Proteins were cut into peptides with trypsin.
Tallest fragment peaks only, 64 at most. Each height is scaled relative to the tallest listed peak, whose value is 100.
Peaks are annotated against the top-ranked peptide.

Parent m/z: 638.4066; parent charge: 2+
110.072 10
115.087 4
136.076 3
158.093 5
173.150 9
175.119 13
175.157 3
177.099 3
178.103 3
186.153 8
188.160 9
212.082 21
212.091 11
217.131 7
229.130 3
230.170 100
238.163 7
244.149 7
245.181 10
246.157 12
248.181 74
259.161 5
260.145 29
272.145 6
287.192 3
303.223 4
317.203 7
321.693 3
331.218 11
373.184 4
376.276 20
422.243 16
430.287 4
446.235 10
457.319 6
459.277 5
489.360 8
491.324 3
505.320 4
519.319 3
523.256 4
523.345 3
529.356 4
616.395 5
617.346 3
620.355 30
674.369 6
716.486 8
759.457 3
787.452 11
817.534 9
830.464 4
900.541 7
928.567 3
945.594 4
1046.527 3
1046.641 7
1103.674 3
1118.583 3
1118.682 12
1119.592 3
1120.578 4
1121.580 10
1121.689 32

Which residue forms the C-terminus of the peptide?
K (lysine).

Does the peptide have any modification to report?
Yes, the peptide is modified: a TMT 6/10/11-plex tag on the N-terminus and a TMT 6/10/11-plex tag on K8.

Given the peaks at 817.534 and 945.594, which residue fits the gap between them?
The gap equals 128.060 and corresponds to glutamine (Q), which has a residue mass of 128.059.

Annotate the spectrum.
230.170 = tag ion, 303.223 = a1, 331.218 = b1, 376.276 = y1, 459.277 = b2, 489.360 = y2, 617.346 = b4, 674.369 = b5, 716.486 = y5, 759.457 = a6, 787.452 = b6, 817.534 = y6, 900.541 = b7, 928.567 = y7-17, 945.594 = y7

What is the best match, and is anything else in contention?
[+229.1629]-TQTGGLLK[+229.1629], 99%

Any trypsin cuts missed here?
No, none.